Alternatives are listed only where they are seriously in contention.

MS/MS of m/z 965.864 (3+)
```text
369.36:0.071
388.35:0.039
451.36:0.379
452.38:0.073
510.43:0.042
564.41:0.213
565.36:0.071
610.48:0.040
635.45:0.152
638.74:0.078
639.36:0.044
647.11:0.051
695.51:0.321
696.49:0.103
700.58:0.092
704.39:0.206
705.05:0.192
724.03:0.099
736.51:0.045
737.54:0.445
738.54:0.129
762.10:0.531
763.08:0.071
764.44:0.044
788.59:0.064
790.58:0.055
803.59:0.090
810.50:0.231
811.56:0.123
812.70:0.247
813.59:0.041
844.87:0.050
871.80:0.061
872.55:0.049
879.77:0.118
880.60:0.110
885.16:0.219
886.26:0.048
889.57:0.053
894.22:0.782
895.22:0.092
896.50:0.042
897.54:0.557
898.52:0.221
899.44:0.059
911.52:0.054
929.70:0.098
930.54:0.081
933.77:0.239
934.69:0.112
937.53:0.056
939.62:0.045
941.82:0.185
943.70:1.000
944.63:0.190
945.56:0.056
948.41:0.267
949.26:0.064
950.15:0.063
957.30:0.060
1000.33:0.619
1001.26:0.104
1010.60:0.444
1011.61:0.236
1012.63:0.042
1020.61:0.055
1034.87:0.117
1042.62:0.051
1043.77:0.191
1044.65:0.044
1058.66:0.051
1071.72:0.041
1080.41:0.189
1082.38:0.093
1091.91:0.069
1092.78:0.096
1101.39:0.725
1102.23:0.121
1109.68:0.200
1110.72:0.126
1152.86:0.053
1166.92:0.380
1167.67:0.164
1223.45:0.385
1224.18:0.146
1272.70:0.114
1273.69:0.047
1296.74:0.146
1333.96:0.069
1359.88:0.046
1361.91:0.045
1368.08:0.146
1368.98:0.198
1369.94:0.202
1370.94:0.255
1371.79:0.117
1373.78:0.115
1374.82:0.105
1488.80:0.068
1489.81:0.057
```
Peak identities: y_1 +K[TMTpro] (451.36), y_2 +L (564.41), y_3 +M (695.51), y_4 +D (810.50), y_5 +S (897.54), y_6 +L (1010.60), y_7 +V (1109.68), y_8 +Y (1272.70), y_9 +T (1373.78), y_10 +D (1488.80), y_16++ (1080.41), b_1 +[TMTpro]-K[TMTpro] (737.54), b_1++ (369.36), b_4++ +PGQ (510.43), b_7++ +SWD (704.39), b_8++ +D (762.10), b_9++ +T (812.70), b_10++ +Y (894.22), b_11++ +V (943.70), b_12++ +L (1000.33), b_13++ +S (1043.77), b_14++ +D (1101.39), b_15++ +M (1166.92), b_16++ +L (1223.45), b_9-H2O++ (803.59), b_10-H2O++ (885.16), y_1 isotope (452.38), y_2 isotope (565.36), y_3 isotope (696.49), b_1 isotope (738.54), y_4 isotope (811.56), y_5 isotope (898.52), y_6 isotope (1011.61), y_7 isotope (1110.72), y_8 isotope (1273.69), y_9 isotope (1374.82), y_10 isotope (1489.81)
Best match: [TMTpro]-K[TMTpro]PGQSWDDTYVLSDMLK[TMTpro]
ID confidence: 99%
Explained intensity: 63%; Backbone bonds with an ion: 12 of 16; Protein: eEF1A lysine and N-terminal methyltransferase (Mettl13, A0A8I5ZV13); Location: 684-700; Organism: Rattus norvegicus; Order taken from the database: P2-Q4, S5-D7

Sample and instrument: The sample under study is from Rattus norvegicus. Protein digestion was performed with trypsin. For these measurements the instrument was Orbitrap Fusion Lumos and fragmentation was done by CID. Fragment m/z values are accurate only to about 0.5.